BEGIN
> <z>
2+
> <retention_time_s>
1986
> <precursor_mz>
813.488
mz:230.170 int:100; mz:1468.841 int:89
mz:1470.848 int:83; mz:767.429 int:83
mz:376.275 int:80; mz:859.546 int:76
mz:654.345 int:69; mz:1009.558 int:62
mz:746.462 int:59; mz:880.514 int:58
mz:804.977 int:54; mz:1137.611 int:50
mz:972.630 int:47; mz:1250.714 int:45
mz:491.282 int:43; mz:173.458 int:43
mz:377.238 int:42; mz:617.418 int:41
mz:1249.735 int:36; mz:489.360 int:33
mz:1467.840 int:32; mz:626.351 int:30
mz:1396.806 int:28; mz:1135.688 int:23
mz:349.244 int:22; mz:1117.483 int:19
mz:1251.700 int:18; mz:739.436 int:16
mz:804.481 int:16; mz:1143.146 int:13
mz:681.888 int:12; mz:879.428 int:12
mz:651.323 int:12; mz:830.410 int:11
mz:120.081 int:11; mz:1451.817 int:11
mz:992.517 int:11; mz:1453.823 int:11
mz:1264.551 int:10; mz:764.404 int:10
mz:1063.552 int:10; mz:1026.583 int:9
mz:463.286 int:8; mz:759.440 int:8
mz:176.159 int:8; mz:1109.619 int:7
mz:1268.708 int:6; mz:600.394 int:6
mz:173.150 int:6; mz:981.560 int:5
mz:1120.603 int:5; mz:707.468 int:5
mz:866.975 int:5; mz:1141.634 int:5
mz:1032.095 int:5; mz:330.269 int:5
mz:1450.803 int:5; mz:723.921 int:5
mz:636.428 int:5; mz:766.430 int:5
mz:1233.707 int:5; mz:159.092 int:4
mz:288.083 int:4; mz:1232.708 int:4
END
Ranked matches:
1. [TMT6plex]-FNYIIEQIK[TMT6plex] (70%)
2. [TMT6plex]-FNYLLEQLK[TMT6plex] (25%)
I/L variants: identical fragment masses.
Precursor neutral mass: 1624.961 Da
Peak assignments for the leading candidate: 376.275 y1, 489.360 y2, 617.418 y3, 746.462 y4, 859.546 y5, 972.630 y6, 1135.688 y7, 1249.735 y8, 377.238 b1, 491.282 b2, 654.345 b3, 767.429 b4, 880.514 b5, 1009.558 b6, 1137.611 b7, 600.394 y3-NH3, 349.244 a1, 463.286 a2, 626.351 a3, 739.436 a4, 981.560 a6, 1109.619 a7, 804.481 p-H2O++, 804.977 p-NH3++, 120.081 imm(F), 230.170 intact tag

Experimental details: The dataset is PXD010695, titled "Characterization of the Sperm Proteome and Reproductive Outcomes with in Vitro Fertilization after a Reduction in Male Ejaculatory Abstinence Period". Source organism: Homo sapiens. Recorded for this sample: material: sperm from semen; clinical group: normal. Proteins were cut into peptides with trypsin. Fragment spectra were generated by HCD and measured on Orbitrap Fusion.